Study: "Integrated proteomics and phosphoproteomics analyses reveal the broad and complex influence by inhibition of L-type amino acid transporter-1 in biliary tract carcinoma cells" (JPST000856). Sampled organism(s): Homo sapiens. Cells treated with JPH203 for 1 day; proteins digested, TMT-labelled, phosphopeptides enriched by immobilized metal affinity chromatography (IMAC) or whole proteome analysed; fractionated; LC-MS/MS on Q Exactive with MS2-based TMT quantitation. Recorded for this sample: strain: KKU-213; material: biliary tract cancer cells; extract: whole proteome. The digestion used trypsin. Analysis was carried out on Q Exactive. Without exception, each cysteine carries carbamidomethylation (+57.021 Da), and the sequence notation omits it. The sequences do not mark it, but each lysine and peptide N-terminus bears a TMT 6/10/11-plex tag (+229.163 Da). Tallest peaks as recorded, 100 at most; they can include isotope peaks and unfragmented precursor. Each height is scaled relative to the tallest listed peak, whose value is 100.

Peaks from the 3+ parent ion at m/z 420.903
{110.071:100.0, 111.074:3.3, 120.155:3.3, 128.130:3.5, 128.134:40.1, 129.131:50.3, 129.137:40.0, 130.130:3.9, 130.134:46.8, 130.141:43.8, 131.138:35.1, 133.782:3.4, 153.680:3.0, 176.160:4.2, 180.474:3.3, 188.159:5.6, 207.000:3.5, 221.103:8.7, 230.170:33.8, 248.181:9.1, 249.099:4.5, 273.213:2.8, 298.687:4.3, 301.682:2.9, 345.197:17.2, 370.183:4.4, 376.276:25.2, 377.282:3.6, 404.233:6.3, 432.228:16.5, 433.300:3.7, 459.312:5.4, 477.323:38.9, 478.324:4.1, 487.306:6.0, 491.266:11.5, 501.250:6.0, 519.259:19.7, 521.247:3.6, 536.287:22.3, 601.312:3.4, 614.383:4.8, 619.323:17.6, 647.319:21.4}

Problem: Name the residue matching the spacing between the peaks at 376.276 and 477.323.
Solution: Observed difference: 101.047. Matching residue: threonine (T). Residue mass: 101.048.

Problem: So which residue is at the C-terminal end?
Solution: Lysine, K.

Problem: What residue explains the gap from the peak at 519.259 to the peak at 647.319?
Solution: Measured gap 128.060 versus residue mass 128.059: a match to glutamine (Q).

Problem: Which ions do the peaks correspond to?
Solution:
| m/z | ion |
|---|---|
| 110.07 | imm H |
| 129.13 | reporter ion |
| 130.13 | reporter ion |
| 130.14 | reporter ion |
| 128.13 | reporter ion |
| 129.14 | reporter ion |
| 477.32 | y2+ |
| 131.14 | reporter ion |
| 230.17 | intact tag |
| 376.28 | y1+ |
| 647.32 | b4+ |
| 519.26 | b3+ |
| 619.32 | a4+ |
| 345.20 | b1+ |
| 432.23 | b2+ |
| 491.27 | a3+ |
| 404.23 | a2+ |
| 501.25 | b3-H2O+ |
| 459.31 | y2-H2O+ |
| 614.38 | y3+ |
| 298.69 | y3-H2O++ |
| 478.32 | y2+ isotope |
| 130.13 | reporter ion |
| 377.28 | y1+ isotope |
| 128.13 | reporter ion |
| 111.07 | imm H isotope |

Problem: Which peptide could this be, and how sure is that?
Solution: DSSQHTK (99%)

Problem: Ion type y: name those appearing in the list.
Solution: y1, y2 and y3.

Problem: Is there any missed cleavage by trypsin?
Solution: None.

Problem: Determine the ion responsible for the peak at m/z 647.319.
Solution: m/z 647.319 represents b4+, namely the first 4 residues (DSSQ), charge 1+.

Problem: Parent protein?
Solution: Heat shock 70 kDa protein 4L (HSPA4L, O95757), residues 825 to 831.